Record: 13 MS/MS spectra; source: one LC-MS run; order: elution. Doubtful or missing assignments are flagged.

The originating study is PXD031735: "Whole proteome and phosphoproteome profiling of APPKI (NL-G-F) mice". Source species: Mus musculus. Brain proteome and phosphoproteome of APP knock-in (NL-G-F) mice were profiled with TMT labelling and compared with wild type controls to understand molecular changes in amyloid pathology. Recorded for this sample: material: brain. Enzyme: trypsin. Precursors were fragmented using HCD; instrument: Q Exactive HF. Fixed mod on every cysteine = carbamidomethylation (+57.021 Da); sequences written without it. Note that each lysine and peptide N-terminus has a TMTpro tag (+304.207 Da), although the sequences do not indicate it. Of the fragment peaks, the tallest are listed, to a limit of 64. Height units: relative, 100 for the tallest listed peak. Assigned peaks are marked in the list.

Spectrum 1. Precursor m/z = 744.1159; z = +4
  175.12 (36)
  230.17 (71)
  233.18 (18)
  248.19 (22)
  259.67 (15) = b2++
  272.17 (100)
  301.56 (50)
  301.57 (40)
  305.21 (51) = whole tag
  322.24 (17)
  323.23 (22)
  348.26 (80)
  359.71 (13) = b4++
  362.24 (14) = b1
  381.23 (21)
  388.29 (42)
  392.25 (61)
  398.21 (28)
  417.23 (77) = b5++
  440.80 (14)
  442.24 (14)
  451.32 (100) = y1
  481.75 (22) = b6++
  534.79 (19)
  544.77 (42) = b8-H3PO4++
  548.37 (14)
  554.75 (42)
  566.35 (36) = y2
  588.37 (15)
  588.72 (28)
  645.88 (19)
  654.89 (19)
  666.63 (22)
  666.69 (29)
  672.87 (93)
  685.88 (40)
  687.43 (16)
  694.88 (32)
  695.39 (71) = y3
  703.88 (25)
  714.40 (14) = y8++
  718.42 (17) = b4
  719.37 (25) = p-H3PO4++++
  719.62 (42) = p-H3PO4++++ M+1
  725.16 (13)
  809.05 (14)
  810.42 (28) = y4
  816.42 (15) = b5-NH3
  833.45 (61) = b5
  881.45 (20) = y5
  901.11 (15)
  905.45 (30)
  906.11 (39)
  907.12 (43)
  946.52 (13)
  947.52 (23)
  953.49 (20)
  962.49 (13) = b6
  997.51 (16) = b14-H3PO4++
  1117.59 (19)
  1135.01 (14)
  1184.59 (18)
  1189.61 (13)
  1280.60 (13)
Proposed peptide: GRAEDEGS[Phospho]TEEGGKADEDK at M+1 (95%)
Source protein: Transcription elongation factor A protein-like 5 (Tceal5, Q8CCT4)
Protein's organism: Mus musculus

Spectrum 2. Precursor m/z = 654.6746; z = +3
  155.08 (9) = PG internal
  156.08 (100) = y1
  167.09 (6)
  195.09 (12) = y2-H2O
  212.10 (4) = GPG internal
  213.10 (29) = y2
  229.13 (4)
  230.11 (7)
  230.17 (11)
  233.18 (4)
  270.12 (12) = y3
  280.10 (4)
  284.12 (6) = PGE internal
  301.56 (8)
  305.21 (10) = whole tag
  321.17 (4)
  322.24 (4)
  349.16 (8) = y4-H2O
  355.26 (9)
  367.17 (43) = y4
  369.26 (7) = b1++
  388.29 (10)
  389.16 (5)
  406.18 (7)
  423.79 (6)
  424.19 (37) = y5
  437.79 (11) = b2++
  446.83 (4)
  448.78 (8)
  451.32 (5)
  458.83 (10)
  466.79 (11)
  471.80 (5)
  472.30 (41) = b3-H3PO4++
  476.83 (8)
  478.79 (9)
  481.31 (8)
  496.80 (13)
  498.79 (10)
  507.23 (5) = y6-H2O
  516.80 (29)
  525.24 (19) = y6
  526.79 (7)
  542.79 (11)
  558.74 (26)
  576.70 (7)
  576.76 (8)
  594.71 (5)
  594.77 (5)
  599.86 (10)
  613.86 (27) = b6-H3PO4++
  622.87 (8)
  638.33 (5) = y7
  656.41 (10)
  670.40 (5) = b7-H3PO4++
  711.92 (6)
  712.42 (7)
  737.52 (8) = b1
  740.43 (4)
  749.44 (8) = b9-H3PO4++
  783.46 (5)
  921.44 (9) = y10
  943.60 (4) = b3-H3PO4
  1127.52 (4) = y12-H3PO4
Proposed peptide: KHS[Phospho]PGEITGPGGH (99%)
Source protein: Microtubule-associated protein 1A (Map1a, Q9QYR6)
Protein's organism: Mus musculus
Specificity: one end was not made by the enzyme

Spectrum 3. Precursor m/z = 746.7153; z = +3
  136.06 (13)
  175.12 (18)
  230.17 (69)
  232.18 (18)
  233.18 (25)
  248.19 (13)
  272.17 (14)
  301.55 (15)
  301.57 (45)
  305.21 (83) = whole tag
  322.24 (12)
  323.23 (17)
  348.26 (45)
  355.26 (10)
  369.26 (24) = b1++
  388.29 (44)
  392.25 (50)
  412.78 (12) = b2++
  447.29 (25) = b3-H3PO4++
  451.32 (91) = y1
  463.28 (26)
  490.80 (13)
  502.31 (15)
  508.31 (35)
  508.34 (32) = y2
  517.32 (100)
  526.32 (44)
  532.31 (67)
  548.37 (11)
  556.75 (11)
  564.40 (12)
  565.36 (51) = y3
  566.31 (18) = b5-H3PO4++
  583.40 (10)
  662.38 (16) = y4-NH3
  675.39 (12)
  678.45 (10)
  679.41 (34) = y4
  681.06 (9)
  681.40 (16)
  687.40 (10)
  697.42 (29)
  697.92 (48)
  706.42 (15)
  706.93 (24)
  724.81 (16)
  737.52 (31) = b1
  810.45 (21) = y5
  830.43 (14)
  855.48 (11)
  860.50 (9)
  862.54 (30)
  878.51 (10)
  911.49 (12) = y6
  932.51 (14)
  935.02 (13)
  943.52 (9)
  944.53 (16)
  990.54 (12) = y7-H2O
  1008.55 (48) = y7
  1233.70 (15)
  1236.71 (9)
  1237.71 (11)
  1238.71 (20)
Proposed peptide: KSS[Phospho]GT[Phospho]PTMNGGK at M+1 (95%)
Source protein: Fibroblast growth factor 12 (Fgf12, P61329)
Protein's organism: Mus musculus

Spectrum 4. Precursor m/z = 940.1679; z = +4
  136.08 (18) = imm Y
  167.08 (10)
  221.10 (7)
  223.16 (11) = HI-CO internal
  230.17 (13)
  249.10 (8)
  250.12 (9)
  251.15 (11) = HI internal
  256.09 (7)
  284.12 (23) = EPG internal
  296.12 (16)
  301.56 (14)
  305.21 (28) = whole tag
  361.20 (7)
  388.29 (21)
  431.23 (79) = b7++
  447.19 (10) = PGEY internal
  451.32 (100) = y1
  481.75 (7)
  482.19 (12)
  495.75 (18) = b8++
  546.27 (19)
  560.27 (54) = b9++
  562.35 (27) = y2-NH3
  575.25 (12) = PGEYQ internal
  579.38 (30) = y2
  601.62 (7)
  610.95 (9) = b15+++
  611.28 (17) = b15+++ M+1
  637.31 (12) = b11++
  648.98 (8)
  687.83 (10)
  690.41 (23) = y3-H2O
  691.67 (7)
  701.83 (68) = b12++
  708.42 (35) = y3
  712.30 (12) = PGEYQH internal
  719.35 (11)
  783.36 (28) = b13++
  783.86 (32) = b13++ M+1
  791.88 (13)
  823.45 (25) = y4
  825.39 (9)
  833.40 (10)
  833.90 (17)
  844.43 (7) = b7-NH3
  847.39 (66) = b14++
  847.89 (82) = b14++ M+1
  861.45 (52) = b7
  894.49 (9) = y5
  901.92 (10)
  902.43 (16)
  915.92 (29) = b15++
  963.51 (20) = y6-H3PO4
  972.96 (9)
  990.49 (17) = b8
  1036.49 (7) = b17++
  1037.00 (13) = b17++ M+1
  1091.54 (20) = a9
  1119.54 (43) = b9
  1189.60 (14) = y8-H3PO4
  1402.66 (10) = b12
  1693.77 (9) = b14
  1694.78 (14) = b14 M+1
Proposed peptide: RGGGGGDEEPGEYQHIQTES[Phospho]PES[Phospho]ADEQK at M+2 (85%) or RGGGGGDEEPGEYQHIQT[Phospho]ESPES[Phospho]ADEQK at M+2 (10%)
Same sequence; the site is what is uncertain.
Source protein: A-kinase anchor protein 12 (Akap12, Q9WTQ5)
Protein's organism: Mus musculus

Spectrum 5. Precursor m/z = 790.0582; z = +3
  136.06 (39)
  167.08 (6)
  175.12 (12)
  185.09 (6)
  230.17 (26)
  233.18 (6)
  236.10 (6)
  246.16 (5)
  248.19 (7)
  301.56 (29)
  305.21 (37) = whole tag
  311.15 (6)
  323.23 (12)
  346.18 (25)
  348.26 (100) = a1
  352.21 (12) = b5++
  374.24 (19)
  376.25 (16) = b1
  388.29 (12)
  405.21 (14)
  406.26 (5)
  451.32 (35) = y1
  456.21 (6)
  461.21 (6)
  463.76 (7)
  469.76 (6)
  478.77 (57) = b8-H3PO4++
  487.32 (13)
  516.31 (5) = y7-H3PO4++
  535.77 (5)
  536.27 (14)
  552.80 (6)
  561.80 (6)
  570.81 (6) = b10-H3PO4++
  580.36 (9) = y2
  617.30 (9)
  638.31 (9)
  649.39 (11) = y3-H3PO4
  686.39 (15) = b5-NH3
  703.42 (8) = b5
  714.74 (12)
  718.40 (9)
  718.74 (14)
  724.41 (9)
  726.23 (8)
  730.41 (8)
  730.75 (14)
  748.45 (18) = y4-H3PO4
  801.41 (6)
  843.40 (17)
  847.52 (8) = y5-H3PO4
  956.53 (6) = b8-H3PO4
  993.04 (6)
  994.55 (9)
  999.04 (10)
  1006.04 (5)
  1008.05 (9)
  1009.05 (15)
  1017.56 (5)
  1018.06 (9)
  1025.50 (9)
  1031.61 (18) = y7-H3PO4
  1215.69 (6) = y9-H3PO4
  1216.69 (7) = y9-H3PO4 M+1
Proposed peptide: AGGGRPSS[Phospho]PSPSVVS[Phospho]EK at M+1 (75%) or AGGGRPS[Phospho]SPSPSVVS[Phospho]EK at M+1 (5%)
Same sequence; the site is what is uncertain.

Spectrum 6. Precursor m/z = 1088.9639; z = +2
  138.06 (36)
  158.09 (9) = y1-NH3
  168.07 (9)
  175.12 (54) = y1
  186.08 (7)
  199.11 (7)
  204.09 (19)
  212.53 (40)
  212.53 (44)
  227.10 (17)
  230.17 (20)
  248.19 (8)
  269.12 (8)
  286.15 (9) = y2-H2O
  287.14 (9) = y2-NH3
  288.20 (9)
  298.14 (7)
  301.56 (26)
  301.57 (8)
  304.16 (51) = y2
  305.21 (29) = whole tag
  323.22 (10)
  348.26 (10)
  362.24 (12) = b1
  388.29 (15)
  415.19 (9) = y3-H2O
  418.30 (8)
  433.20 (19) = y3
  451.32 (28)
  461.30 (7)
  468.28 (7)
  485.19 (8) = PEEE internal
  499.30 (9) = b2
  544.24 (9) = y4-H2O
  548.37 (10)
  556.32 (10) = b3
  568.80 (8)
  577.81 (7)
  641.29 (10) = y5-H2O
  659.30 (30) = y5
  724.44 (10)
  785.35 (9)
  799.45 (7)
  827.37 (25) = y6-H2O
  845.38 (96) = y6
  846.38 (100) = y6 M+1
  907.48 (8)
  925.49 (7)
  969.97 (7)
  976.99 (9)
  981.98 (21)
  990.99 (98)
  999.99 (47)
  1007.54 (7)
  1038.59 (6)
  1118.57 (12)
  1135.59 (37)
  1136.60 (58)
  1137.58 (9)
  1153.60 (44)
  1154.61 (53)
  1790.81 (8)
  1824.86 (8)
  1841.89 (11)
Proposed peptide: GHGS[Phospho]RGS[Phospho]LDWPEEER at M+1 (99%)
Source protein: Centrosomal protein of 170 kDa protein B (Cep170b, Q80U49)
Protein's organism: Mus musculus

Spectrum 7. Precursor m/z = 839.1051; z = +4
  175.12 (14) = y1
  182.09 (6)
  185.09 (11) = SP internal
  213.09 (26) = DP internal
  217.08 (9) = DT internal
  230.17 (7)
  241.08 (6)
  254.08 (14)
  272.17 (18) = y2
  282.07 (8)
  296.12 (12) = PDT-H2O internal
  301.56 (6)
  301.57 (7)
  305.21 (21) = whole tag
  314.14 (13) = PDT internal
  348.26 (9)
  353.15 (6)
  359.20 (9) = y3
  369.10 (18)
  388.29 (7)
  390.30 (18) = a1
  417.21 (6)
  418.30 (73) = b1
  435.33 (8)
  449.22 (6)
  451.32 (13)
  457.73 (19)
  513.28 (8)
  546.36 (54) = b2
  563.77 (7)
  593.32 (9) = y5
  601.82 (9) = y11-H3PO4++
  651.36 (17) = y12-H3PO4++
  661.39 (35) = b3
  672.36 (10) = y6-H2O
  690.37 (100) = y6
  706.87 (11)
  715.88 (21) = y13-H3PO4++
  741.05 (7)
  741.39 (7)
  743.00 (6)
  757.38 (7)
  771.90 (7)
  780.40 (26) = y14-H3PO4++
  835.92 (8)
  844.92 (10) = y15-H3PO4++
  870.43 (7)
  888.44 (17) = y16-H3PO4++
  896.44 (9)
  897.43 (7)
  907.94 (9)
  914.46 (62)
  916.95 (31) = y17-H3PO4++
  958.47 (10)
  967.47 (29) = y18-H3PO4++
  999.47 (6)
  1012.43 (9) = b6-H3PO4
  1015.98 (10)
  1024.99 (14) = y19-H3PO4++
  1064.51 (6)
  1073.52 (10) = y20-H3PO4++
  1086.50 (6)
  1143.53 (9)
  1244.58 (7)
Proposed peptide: LQDS[Phospho]S[Phospho]DPDTGSEEEVSSRLS[Phospho]PPHSPR (75%) or LQDS[Phospho]S[Phospho]DPDTGSEEEVSS[Phospho]RLSPPHSPR (10%) or LQDS[Phospho]S[Phospho]DPDTGSEEEVS[Phospho]SRLSPPHSPR (10%)
Same sequence; the site is what is uncertain.
Source protein: Rho guanine nucleotide exchange factor 2 (Arhgef2, Q60875)
Protein's organism: Mus musculus

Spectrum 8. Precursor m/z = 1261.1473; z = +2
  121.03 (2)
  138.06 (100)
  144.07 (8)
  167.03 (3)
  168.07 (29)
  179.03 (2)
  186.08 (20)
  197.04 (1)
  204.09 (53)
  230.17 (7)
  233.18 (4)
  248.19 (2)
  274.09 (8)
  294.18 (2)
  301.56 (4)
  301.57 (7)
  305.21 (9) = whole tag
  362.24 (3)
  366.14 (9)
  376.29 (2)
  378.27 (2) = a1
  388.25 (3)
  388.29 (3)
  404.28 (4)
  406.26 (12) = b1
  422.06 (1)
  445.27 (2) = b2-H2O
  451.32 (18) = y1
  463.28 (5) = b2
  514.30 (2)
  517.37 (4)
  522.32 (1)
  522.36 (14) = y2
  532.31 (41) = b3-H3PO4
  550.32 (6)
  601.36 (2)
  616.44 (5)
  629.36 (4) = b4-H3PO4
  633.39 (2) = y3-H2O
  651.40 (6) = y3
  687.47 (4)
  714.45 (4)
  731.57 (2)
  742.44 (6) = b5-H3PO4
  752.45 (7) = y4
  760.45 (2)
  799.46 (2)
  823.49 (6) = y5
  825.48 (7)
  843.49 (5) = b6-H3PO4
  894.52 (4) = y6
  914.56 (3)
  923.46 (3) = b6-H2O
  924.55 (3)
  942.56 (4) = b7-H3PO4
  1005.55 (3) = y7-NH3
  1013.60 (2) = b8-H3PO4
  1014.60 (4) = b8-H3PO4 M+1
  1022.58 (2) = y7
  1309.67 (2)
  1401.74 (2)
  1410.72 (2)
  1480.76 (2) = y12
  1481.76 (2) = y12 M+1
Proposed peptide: TGS[Phospho]PLTVATGNDQAATEAK at M+1 (55%) or TGS[Phospho]PLTVATGN[Deamidated]DQAATEAK (30%) or TGSPLT[Phospho]VATGNDQAATEAK at M+1 (10%)
Source protein: SH3-containing GRB2-like protein 3-interacting protein 1 (Sgip1, Q8VD37)
Protein's organism: Mus musculus

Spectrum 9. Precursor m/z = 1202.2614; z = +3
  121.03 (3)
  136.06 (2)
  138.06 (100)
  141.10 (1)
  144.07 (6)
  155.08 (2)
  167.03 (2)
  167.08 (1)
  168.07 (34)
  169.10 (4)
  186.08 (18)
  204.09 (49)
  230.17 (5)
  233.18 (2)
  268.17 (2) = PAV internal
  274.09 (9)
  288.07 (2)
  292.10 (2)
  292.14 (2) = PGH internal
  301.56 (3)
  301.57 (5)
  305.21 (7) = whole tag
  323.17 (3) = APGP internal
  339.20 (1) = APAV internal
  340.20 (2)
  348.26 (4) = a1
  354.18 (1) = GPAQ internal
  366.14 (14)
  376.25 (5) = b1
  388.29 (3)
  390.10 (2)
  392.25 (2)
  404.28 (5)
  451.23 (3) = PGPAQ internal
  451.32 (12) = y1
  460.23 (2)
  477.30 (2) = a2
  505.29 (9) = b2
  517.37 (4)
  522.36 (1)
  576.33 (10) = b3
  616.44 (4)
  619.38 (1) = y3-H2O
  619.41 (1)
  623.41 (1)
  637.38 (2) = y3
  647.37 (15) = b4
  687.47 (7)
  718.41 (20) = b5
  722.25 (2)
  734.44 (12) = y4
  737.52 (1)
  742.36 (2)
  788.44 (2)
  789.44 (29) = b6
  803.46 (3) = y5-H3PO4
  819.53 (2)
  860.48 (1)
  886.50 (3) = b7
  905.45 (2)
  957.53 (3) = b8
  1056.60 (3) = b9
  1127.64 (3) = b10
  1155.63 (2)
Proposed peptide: AEAAAAPAVAPGPAQPGHVS[Phospho]PTPATTS[Phospho]PGEK at M+1 (35%) or AEAAAAPAVAPGPAQPGHVSPT[Phospho]PATTS[Phospho]PGEK at M+1 (20%) or AEAAAAPAVAPGPAQ[Deamidated]PGHVS[Phospho]PTPATTS[Phospho]PGEK (10%) or AEAAAAPAVAPGPAQPGHVSPTPATT[Phospho]S[Phospho]PGEK at M+1 (5%)

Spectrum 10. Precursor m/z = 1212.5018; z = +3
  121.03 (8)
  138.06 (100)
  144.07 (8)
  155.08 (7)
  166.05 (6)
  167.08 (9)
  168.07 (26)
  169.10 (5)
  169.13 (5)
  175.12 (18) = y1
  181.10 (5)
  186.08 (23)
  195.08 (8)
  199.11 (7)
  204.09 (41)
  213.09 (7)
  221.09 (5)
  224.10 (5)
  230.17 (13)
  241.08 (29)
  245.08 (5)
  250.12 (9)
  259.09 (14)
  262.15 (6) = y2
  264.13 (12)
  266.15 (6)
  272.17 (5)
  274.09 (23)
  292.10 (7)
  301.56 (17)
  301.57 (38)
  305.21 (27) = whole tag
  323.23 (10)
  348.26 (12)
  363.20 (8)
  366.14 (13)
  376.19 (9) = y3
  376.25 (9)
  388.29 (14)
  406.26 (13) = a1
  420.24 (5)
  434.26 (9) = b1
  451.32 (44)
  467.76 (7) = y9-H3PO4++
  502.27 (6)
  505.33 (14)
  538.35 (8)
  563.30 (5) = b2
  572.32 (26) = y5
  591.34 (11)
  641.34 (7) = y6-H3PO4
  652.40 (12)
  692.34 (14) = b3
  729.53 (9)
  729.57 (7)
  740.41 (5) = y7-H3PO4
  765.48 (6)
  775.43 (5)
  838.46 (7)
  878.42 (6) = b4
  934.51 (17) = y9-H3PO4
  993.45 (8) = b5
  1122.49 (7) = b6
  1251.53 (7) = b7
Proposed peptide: EEEWDEEEEEESDVPAPTS[Phospho]PPVS[Phospho]PVNSR at M+2 (75%) or EEEWDEEEEEESDVPAPT[Phospho]SPPVS[Phospho]PVNSR at M+2 (10%)
Same sequence; the site is what is uncertain.
Source protein: Huntingtin (Htt, P42859)
Protein's organism: Mus musculus

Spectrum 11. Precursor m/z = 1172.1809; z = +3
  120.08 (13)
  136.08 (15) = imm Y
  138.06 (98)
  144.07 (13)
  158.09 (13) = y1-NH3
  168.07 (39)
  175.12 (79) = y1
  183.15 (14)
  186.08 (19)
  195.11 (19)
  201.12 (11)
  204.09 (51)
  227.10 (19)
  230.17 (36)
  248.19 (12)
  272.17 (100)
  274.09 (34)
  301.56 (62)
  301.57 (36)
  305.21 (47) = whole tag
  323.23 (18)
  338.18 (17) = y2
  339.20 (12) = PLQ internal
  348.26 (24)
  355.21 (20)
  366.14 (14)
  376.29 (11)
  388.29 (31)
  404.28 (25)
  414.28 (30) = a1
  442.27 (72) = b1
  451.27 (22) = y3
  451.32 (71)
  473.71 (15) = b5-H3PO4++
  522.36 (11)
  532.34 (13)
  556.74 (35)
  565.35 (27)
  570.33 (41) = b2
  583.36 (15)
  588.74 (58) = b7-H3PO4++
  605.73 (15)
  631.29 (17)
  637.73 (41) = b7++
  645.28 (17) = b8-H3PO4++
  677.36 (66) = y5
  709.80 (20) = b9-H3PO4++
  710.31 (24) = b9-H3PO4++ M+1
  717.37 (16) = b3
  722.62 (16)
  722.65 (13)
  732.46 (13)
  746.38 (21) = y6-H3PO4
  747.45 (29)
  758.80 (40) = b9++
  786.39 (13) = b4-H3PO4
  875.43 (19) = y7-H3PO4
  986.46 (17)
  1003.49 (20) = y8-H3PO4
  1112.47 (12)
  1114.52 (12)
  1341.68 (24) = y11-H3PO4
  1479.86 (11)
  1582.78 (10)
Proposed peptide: HQM[Oxidation]S[Phospho]CDDIEVLSTGTPLQQES[Phospho]PELYR at M+1 (99%)
Source protein: Junctophilin-3 (Jph3, Q9ET77)
Protein's organism: Mus musculus

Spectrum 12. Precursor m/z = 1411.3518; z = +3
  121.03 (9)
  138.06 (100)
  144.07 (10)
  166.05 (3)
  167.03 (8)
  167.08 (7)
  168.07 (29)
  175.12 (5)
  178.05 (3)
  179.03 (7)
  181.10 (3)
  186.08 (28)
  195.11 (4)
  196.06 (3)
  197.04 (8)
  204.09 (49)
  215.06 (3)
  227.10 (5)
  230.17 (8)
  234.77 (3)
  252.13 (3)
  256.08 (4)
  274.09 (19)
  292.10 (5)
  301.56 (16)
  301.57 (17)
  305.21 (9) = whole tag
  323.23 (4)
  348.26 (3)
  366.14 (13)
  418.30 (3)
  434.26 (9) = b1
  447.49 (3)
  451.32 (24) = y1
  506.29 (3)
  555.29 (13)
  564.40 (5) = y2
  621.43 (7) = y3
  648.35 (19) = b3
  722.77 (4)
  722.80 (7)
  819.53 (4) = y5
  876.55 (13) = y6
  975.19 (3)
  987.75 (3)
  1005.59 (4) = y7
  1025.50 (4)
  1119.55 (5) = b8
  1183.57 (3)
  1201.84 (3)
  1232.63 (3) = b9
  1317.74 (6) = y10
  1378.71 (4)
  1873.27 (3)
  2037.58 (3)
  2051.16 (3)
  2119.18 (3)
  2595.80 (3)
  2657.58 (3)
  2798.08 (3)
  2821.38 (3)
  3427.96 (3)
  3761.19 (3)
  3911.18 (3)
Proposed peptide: EVDPSTGELQS[Phospho]LQM[Oxidation]PESEGPSSLDPSQEGPTGLK at M+1 (30%) or EVDPSTGELQSLQM[Oxidation]PESEGPSS[Phospho]LDPSQEGPTGLK at M+1 (20%) or EVDPSTGELQSLQM[Oxidation]PESEGPS[Phospho]SLDPSQEGPTGLK at M+1 (20%) or EVDPSTGELQSLQM[Oxidation]PES[Phospho]EGPSSLDPSQEGPTGLK at M+1 (20%)
Same sequence; the site is what is uncertain.
Source protein: Sequestosome-1 (Sqstm1, Q64337)
Protein's organism: Mus musculus

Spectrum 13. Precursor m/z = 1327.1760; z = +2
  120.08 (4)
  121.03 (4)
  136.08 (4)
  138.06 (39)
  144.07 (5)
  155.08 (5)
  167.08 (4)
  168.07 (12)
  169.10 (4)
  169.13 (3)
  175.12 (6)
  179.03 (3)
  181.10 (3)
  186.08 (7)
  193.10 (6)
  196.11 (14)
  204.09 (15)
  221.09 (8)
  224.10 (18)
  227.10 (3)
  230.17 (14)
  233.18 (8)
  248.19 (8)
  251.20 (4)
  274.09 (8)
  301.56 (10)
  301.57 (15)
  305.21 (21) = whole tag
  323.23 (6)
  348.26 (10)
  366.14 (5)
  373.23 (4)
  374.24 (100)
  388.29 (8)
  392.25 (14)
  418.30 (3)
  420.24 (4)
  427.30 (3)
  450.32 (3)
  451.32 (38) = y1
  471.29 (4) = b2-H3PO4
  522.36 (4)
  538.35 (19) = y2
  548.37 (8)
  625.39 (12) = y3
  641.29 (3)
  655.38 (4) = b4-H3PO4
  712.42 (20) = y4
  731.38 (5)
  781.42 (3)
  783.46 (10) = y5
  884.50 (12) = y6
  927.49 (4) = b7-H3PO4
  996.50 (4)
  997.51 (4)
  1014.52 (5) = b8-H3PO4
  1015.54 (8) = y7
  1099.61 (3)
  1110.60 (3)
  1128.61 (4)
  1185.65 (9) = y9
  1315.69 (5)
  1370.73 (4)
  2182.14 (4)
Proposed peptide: S[Phospho]PPSGSQSLLEGIMTASSSK at M+1 (30%) or SPPSGSQS[Phospho]LLEGIMTASSSK at M+1 (25%) or SPPS[Phospho]GSQSLLEGIMTASSSK at M+1 (20%) or SPPSGS[Phospho]QSLLEGIMTASSSK at M+1 (20%)
Same sequence; the site is what is uncertain.
Source protein: 182 kDa tankyrase-1-binding protein (Tnks1bp1, P58871)
Protein's organism: Mus musculus